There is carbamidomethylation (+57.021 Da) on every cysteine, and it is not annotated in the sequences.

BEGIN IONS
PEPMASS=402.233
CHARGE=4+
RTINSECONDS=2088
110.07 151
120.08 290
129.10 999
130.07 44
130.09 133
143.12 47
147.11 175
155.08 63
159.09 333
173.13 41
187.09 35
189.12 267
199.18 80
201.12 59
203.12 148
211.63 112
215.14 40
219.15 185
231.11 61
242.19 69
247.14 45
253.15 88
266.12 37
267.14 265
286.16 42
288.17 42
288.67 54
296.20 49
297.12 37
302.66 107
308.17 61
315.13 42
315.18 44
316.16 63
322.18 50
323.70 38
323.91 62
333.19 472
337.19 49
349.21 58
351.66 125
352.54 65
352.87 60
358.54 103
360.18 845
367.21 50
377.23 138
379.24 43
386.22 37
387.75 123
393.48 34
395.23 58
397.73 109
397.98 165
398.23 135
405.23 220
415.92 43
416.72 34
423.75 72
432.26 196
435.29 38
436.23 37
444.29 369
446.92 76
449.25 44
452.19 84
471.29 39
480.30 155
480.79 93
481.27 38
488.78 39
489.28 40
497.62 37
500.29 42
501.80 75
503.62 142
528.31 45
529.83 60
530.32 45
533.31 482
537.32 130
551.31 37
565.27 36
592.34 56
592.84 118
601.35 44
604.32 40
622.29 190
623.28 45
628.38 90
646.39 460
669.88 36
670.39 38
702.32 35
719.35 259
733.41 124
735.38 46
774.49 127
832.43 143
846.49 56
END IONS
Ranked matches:
1. PGLHQADIKLTVWK, 99%
PTMs: none
Calculated monoisotopic mass: 1604.9039 Da
Explained intensity: 71%
Bond coverage: 13 of 13
Observed mass: 1604.903 Da
Fragment matches: 147.11 -> y1; 333.19 -> y2; 432.26 -> y3; 533.31 -> y4; 646.39 -> y5; 323.70 -> y5++; 774.49 -> y6; 387.75 -> y6++; 444.29 -> y7++; 501.80 -> y8++; 537.32 -> y9++; 601.35 -> y10++; 669.88 -> y11++; 446.92 -> y11+++; 503.62 -> y13+++; 155.08 -> b2; 405.23 -> b4; 203.12 -> b4++; 267.14 -> b5++; 604.32 -> b6; 302.66 -> b6++; 719.35 -> b7; 360.18 -> b7++; 832.43 -> b8; 416.72 -> b8++; 358.54 -> b10+++; 129.10 -> y1-H2O; 130.09 -> y1-NH3; 316.16 -> y2-NH3; 628.38 -> y5-H2O; 379.24 -> y6-NH3++; 435.29 -> y7-H2O++; 592.34 -> y10-H2O++; 592.84 -> y10-NH3++; 702.32 -> b7-NH3; 351.66 -> b7-NH3++; 377.23 -> a4; 397.73 -> precursor-H2O++++; 397.98 -> precursor-NH3++++; 173.13 -> int(TV-CO); 201.12 -> int(TV); 215.14 -> int(LT); 242.19 -> int(IK); 266.12 -> int(HQ); 286.16 -> int(VW); 308.17 -> int(GLH); 452.19 -> int(HQAD); 500.29 -> int(LTVW); 110.07 -> imm. H; 159.09 -> imm. W; 398.23 -> precursor-NH3++++ isotope; 670.39 -> y11++ isotope

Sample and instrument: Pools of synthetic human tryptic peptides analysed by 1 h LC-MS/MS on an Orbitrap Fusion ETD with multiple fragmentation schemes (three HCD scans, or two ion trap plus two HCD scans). Sample details: run type: standard. Fragmented using HCD. No biological sample was used; the peptides were synthesised.